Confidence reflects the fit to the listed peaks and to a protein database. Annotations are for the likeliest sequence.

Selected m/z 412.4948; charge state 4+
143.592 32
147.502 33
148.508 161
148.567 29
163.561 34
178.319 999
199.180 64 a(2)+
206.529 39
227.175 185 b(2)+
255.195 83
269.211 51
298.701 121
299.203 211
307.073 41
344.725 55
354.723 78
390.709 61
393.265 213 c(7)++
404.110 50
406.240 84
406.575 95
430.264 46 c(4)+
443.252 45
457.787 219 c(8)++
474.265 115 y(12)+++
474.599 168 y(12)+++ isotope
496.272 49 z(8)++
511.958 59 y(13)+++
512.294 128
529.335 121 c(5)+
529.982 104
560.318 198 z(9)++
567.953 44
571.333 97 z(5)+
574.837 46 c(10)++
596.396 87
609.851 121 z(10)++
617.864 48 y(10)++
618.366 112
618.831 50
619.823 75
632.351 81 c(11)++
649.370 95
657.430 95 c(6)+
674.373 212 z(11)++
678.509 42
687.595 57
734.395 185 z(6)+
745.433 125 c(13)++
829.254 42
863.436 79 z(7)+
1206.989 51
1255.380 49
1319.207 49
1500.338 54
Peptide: ILGEVKKEYADLLR (50%); ILGEVKKEYADILR (50%)
These differ only by I and L, which have the same mass.
Observed mass: 1645.950 Da

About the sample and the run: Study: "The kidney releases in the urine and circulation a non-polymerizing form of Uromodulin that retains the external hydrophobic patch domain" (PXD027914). Peptides were generated by digestion with trypsin. Precursors were fragmented using EThcD.